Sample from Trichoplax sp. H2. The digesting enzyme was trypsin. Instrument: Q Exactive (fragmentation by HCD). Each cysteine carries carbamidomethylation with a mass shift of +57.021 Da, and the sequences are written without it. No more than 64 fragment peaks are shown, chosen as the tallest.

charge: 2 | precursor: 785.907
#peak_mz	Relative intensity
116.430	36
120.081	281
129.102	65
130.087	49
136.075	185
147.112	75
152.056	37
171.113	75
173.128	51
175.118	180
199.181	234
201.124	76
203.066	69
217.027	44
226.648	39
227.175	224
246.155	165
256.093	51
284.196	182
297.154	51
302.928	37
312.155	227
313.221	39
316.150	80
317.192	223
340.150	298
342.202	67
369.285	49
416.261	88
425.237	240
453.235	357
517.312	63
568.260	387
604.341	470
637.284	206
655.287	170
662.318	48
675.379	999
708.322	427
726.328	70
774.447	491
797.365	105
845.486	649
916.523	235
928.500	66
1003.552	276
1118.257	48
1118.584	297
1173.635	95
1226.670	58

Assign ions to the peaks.
175.118 [y1], 246.155 [y2], 317.192 [y3], 416.261 [y4], 517.312 [y5], 604.341 [y6], 675.379 [y7], 774.447 [y8], 845.486 [y9], 916.523 [y10], 1003.552 [y11], 1118.584 [y12], 340.150 [b3], 453.235 [b4], 568.260 [b5], 655.287 [b6], 726.328 [b7], 797.365 [b8], 637.284 [b6-H2O], 708.322 [b7-H2O], 312.155 [a3], 425.237 [a4], 171.113 [int(AV)], 173.128 [int(TV-CO)], 199.181 [int(IL-CO)], 201.124 [int(TV)], 203.066 [int(DS)], 227.175 [int(IL)], 316.150 [int(LDS)], 342.202 [int(DIL)]

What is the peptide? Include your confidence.
[Gln->pyro-Glu]-QDILDSAAVASTVAAR
Confidence: high, 99%

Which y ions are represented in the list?
y1, y2, y3, y4, y5, y6, y7, y8, y9, y10, y11 and y12.

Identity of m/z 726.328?
The ion observed at m/z 726.328 is b7. It represents the first 7 residues (QDILDSA), charge 1+.

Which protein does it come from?
b(0,+)-type amino acid transporter 1 (TRIADDRAFT_35818, B3RV89, Trichoplax adhaerens), residues 286 to 301.

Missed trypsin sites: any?
None.